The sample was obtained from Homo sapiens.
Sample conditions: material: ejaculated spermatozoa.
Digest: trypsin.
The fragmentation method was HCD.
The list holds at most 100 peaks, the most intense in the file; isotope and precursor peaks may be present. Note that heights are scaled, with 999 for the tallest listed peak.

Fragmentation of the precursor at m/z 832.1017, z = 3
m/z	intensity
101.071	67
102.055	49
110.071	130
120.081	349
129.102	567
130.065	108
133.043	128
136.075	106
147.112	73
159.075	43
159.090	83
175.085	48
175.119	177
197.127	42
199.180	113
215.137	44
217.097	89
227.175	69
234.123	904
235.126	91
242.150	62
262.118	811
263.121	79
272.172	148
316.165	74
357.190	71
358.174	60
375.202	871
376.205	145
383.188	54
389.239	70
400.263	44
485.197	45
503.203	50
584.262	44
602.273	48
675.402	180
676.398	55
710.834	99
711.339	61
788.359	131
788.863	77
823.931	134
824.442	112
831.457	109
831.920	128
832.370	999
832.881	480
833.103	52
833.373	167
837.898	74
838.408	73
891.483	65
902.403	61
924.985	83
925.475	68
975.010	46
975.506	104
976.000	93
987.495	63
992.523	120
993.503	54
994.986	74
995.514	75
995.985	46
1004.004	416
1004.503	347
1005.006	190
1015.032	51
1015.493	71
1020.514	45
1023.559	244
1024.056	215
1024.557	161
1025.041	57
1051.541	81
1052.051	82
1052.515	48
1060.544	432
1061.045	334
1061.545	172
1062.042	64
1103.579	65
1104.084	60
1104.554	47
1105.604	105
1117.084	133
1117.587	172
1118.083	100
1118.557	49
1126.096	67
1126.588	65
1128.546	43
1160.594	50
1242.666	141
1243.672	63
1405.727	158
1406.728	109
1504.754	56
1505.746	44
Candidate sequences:
- NFIIGTSDAAVYHLTTDGTKLEK [99%]
Theoretical neutral mass: 2493.2751 Da | Precursor error: +3.3 ppm | From protein: Cilia- and flagella-associated protein 251 (CFAP251, Q8TBY9) | Location: 578-600 | Precursor neutral mass: 2493.283 Da | Residues whose order the peaks leave open: N1-F2, G5-D8, A9-V11, T16-D17, G18-K20, L21-E22
Ion assignments:
147.112 y1
389.239 y3
675.402 y6
891.483 y8
992.523 y9
1105.604 y10
1242.666 y11
1405.727 y12
823.931 y15++
1004.004 y19++
1060.544 y20++
1117.084 y21++
262.118 b2
375.202 b3
129.102 y1-H2O
1051.541 y20-H2O++
357.190 b3-H2O
358.174 b3-NH3
234.123 a2
159.075 int. GT
197.127 int. LT-H2O
199.180 int. II-CO
215.137 int. LT
227.175 int. II
242.150 int. AAV
102.055 immonium E
110.071 immonium H
120.081 immonium F
136.075 immonium Y
235.126 a2 isotope
263.121 b2 isotope
376.205 b3 isotope
1004.503 y19++ isotope
1005.006 y19++ 2nd isotope
1052.051 y20-H2O++ isotope
1061.045 y20++ isotope
1061.545 y20++ 2nd isotope
1062.042 y20++ 3rd isotope
1117.587 y21++ isotope
1118.083 y21++ 2nd isotope
1243.672 y11 isotope
1406.728 y12 isotope